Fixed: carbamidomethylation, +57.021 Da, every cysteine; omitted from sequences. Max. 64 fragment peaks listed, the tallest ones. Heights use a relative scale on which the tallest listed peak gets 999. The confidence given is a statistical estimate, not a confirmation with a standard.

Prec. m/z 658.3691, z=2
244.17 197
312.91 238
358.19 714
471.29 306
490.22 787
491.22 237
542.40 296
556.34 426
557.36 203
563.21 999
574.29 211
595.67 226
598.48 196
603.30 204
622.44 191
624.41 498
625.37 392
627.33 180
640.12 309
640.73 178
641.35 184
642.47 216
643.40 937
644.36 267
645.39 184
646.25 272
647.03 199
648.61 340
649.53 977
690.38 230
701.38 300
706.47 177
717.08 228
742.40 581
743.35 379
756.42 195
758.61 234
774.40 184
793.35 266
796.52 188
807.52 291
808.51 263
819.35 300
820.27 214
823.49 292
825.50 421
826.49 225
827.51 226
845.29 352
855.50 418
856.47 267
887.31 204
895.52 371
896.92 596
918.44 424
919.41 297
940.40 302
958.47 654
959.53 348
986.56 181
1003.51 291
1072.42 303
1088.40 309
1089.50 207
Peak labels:
649.53 → precursor-H2O²⁺
643.40 → y6
358.19 → y3
958.47 → b9
742.40 → y7
556.34 → b5-H2O
855.50 → y8
845.29 → b8
959.53 → b9 isotope
471.29 → y4
1072.42 → b10
542.40 → y5
856.47 → y8 isotope
644.36 → y6 isotope
574.29 → b5
557.36 → b5-H2O isotope
244.17 → y2
756.42 → b7-H2O
774.40 → b7
986.56 → y9
Shortlist:
- ESLMLVTALNPK 0.99
PTMs: none
Molecular formula: C58H102N14O18S
Monoisotopic mass: 1314.7217 Da
Backbone bonds with an ion: 8 of 11
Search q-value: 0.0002
Protein match: fumarate hydratase (KP509_28G057900, A0A8T2REF4)
Position in protein: 440-451
Species: Ceratopteris richardii
Neutral mass: 1314.724 Da

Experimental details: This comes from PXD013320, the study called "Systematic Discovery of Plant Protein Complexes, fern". Sample origin: Ceratopteris richardii. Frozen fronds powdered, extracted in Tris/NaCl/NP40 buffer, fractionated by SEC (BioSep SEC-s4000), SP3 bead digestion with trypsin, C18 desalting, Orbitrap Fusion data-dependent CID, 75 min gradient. Sample conditions: run type: fraction series; material: frond extract; extract: native extract, size exclusion chromatography. Digestion enzyme: trypsin. The peptides were measured on Orbitrap Fusion. Expect fragment mass errors of up to 0.5 m/z.